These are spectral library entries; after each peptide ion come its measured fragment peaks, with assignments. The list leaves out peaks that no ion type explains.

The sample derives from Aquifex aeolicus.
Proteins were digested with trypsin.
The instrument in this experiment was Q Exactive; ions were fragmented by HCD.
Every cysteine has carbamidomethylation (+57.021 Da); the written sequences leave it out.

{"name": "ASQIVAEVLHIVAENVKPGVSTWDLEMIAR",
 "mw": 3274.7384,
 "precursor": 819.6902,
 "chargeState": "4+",
 "ions": [[1474.732, 1.00, "y13"], [1221.603, 0.23, "y10"], [1183.129, 0.26, "y21(2+)"], [1114.588, 0.17, "y20(2+)"], [1058.043, 0.41, "y19(2+)"], [1033.523, 0.19, "y8"], [1008.511, 0.21, "y18(2+)"], [997.219, 0.24, "y27(3+)"], [978.552, 0.10, "b19(2+)"], [972.987, 0.14, "y17(2+)"], [959.851, 0.93, "y26(3+) M+1"], [959.522, 0.37, "y26(3+)"], [926.492, 0.26, "y25(3+)"], [847.438, 0.47, "y7"], [801.909, 0.14, "y14(2+)"], [737.873, 0.40, "y13(2+)"], [732.409, 0.36, "y6"], [619.323, 0.38, "y5"], [570.327, 0.09, "b6"], [490.282, 0.30, "y4"], [413.237, 0.11, "int(IVAE)"], [400.219, 0.31, "b4"], [372.224, 0.14, "a4"], [358.162, 0.09, "int(DLE)"], [315.131, 0.10, "int(AEN)"], [300.156, 0.13, "int(VAE)"], [287.135, 0.67, "b3"], [269.124, 0.37, "b3-18"], [254.150, 0.16, "int(PGV)"], [246.156, 0.09, "y2"], [216.098, 0.24, "int(SQ)"], [213.161, 0.14, "int(IV)"], [201.087, 0.12, "int(AE)"], [185.166, 0.09, "int(IV-28)"], [175.119, 0.20, "y1"], [159.092, 0.27, "imm. W"], [159.078, 0.10, "b2"]]}
Conf.: high, 99%

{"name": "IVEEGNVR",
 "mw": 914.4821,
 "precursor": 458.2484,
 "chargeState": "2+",
 "ions": [[802.406, 0.27, "y7"], [703.337, 1.00, "y6"], [685.327, 0.08, "y6-18"], [574.295, 0.21, "y5"], [556.285, 0.02, "y5-18"], [445.252, 0.15, "y4"], [428.227, 0.02, "y4-17"], [342.203, 0.02, "b3"], [274.187, 0.01, "y2"], [257.160, 0.01, "y2-17"], [229.119, 0.04, "int(VE)"], [213.160, 0.15, "b2"], [201.123, 0.02, "int(VE-28)"], [185.165, 0.54, "a2"], [175.119, 0.04, "y1"], [158.093, 0.01, "y1-17"]]}
Conf.: high, 99%

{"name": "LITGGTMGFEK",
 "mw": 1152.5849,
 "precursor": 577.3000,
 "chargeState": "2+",
 "ions": [[1040.518, 0.06, "y10"], [927.425, 1.00, "y9"], [909.414, 0.07, "y9-18"], [826.377, 0.27, "y8"], [769.351, 0.13, "y7"], [611.286, 0.07, "y5"], [568.292, 0.07, "precursor-18(2+)"], [511.754, 0.04, "y10-18(2+)"], [480.245, 0.09, "y4"], [455.213, 0.05, "y9-18(2+)"], [423.225, 0.04, "y3"], [310.214, 0.05, "b3-18"], [258.145, 0.05, "y2-18"], [227.175, 0.21, "b2"], [199.181, 0.80, "a2"]]}
Conf.: high, 99%

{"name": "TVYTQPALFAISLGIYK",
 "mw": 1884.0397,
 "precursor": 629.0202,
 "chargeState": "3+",
 "ions": [[1292.760, 0.13, "y12"], [1124.671, 0.15, "y10"], [1011.585, 0.42, "y9"], [874.461, 0.16, "b8"], [864.519, 0.53, "y8"], [793.482, 0.58, "y7"], [761.377, 0.21, "b7"], [680.397, 0.65, "y6"], [575.280, 0.22, "b5-18"], [480.282, 0.28, "y4"], [393.176, 0.13, "int(YTQ)"], [371.229, 0.11, "int(ISLG)"], [310.176, 0.36, "y2"], [297.153, 0.11, "int(QPA)"], [265.118, 0.30, "int(YT)"], [258.145, 0.13, "int(SLG)"], [247.107, 0.13, "int(YT-18)"], [230.113, 0.12, "int(TQ)"], [219.112, 0.13, "int(FA)"], [201.123, 0.66, "b2"], [191.118, 0.11, "int(FA-28)"], [185.128, 0.12, "int(AL)"], [173.128, 1.00, "a2"], [169.097, 0.11, "int(PA)"], [157.133, 0.20, "int(AL-28)"]]}
Conf.: high, 99%

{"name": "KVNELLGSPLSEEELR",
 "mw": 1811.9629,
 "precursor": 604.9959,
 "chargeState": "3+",
 "ions": [[972.498, 0.18, "y8"], [875.448, 0.19, "y7"], [841.476, 0.23, "b8"], [823.467, 0.17, "b8-18"], [762.362, 0.66, "y6"], [754.455, 0.09, "b7"], [726.450, 1.00, "a7"], [697.429, 0.08, "b6"], [675.330, 0.14, "y5"], [584.345, 0.12, "b5"], [546.291, 0.11, "y4"], [486.753, 0.18, "y8(2+)"], [477.748, 0.05, "y8-18(2+)"], [355.197, 0.20, "int(LGSP)"], [288.204, 0.11, "y2"], [211.145, 0.09, "b2-17"], [175.119, 0.16, "y1"]]}
Conf.: high, 99%

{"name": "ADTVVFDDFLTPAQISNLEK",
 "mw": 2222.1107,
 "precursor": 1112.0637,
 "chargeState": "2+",
 "ions": [[1836.928, 0.16, "y16"], [1737.868, 0.44, "y15"], [1590.794, 0.20, "y14"], [1475.774, 0.13, "y13"], [1360.753, 0.16, "y12"], [1213.679, 0.26, "y11"], [1100.594, 0.54, "y10"], [1010.446, 0.07, "b9"], [999.547, 1.00, "y9"], [982.511, 0.08, "y9-17"], [863.373, 0.07, "b8"], [831.454, 0.09, "y7"], [703.401, 0.14, "y6"], [590.316, 0.24, "y5"], [486.257, 0.20, "b5"], [468.244, 0.13, "b5-18"], [458.261, 0.08, "a5"], [415.217, 0.08, "int(DTVV)"], [387.187, 0.36, "b4"], [378.128, 0.06, "int(FDD)"], [369.176, 0.35, "b4-18"], [359.192, 0.09, "a4"], [297.157, 0.06, "int(PAQ)"], [288.119, 0.31, "b3"], [270.108, 0.22, "b3-18"], [243.134, 0.09, "int(LE)"], [242.149, 0.07, "int(QI)"]]}
Conf.: high, 99%